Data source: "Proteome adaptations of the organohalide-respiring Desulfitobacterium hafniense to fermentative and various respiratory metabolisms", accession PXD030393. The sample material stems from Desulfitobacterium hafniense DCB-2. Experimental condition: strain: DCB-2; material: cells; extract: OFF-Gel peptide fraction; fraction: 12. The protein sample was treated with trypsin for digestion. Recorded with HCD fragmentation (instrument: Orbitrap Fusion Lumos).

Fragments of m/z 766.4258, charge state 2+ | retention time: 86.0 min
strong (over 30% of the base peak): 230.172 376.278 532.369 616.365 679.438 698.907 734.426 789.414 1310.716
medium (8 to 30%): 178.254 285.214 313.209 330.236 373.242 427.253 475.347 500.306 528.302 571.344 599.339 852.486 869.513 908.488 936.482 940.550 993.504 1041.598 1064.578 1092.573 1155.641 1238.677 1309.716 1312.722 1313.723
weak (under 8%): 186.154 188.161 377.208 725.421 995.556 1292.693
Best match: [TMT6plex]-M[Oxidation]NTAW[Trp->Kynurenin]FGVK[TMT6plex]
Reliability: probable
Modifications: a TMT 6/10/11-plex tag on the N-terminus, oxidation on M1, oxidation to kynurenine on W5 and a TMT 6/10/11-plex tag on K9; Chemical formula: C64[13C]8H112N14[15N]2O18S; Intensity explained: 62%; Bonds covered: 8 of 8; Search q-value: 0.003; Source protein: Multifunctional fusion protein (secD, B8FQU8); Position in protein: 398-406
Peak annotations:
230.172,cleaved tag
376.278,y1
377.208,b1
427.253,b2-CH4SO
475.347,y2
528.302,b3-CH4SO
532.369,y3
599.339,b4-CH4SO
679.438,y4
734.426,parent-CH4SO^2
789.414,b5-CH4SO
852.486,y5-NH3
869.513,y5
936.482,b6-CH4SO
940.550,y6
993.504,b7-CH4SO
1041.598,y7
1092.573,b8-CH4SO
1155.641,y8